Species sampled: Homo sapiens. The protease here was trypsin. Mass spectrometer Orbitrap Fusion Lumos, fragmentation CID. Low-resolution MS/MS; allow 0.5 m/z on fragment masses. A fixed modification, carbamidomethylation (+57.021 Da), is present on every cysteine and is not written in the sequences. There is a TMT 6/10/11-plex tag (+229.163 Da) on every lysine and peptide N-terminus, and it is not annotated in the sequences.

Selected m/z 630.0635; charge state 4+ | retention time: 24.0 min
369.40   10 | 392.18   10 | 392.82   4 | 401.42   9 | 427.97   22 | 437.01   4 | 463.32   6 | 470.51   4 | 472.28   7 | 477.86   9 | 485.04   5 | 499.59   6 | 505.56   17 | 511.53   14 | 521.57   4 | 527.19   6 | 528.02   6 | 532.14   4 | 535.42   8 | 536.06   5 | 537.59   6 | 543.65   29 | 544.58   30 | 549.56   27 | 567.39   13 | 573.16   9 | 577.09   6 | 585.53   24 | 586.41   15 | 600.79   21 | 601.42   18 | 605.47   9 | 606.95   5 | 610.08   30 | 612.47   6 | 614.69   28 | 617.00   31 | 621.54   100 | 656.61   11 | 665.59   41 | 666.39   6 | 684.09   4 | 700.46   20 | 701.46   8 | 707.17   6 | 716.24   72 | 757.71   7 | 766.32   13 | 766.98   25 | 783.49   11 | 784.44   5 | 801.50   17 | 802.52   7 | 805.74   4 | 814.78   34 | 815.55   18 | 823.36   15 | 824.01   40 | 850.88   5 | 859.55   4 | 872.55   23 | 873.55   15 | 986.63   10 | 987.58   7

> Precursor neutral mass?
2516.225 Da = 4 × (m/z − 1.00728).

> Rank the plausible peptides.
{"EIIDTANTTEM(ox)NSDHHSK": 0.99}

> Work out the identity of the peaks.
  463.32 y2
  369.40 y4²⁺
  665.59 y9²⁺
  716.24 y10²⁺
  477.86 y10³⁺
  766.32 y11²⁺
  823.36 y12²⁺
  549.56 y12³⁺
  472.28 b2
  585.53 b3
  700.46 b4
  801.50 b5
  872.55 b6
  986.63 b7
  567.39 b3-H2O
  783.49 b5-H2O
  600.79 y8²⁺ or y14-H2O³⁺
  701.46 b4 isotope
  784.44 b5-H2O isotope
  802.52 b5 isotope
  873.55 b6 isotope
  987.58 b7 isotope

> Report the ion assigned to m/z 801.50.
m/z 801.50 is assigned as b5, that is, the first 5 residues (EIIDT), charge 1+.

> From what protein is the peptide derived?
Claspin (CLSPN, Q9HAW4), residues 346 to 363.